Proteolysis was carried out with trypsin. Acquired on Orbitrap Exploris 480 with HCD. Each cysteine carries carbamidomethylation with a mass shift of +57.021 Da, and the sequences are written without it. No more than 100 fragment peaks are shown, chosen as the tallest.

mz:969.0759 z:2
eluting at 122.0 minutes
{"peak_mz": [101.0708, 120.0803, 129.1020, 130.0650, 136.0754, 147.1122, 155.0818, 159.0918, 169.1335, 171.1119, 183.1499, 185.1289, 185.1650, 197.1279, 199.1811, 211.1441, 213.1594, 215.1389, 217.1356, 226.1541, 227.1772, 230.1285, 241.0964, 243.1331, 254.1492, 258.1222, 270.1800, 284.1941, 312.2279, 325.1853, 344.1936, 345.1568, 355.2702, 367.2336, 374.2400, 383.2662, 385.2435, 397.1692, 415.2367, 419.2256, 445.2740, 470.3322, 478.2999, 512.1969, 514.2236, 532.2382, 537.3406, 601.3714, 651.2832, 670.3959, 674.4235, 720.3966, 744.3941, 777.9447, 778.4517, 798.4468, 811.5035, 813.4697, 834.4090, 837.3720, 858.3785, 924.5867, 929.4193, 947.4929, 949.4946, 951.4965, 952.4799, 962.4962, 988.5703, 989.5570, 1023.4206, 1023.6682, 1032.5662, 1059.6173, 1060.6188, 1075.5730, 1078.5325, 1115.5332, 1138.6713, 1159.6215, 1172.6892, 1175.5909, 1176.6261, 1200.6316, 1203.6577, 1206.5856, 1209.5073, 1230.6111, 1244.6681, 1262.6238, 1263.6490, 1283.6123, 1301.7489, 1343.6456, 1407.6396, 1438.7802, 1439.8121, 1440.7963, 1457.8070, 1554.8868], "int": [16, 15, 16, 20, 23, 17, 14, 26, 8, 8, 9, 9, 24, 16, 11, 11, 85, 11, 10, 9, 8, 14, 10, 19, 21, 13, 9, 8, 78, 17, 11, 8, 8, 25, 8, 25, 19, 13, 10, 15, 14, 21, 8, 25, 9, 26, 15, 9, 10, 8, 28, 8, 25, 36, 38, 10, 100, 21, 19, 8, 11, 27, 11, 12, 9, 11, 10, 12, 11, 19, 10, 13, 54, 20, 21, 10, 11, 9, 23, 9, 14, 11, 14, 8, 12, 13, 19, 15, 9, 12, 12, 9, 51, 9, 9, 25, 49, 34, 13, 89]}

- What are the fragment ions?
  147.1122: y1, 374.2400: y3, 445.2740: y4, 601.3714: y6, 811.5035: y8, 924.5867: y9, 1023.6682: y10, 1138.6713: y11, 1301.7489: y12, 1554.8868: y15, 777.9447: y15++, 813.4697: y16++, 213.1594: b2, 312.2279: b3, 383.2662: b4, 537.3406: b6, 129.1020: y1-H2O, 1439.8121: y14-H2O, 1440.7963: y14-NH3, 185.1650: a2, 355.2702: a4, 254.1492: int. PGV, 270.1800: int. VVA, 325.1853: int. VAPG, 367.2336: int. VVAP, 532.2382: int. PGVYD, 101.0708: immonium Q, 136.0754: immonium Y, 778.4517: y15++ iso1

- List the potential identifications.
  * LVVAPGVYDVLPLGVAVQK	very strong, 99%
Looks chimeric with: WASCNIFSTQDHAAAAIAASGVPVFAIK/3 at m/z 968.49, with 258.1222: b2, 345.1568: b3, 478.2999: y4, 674.4235: y6, 1059.6173: y11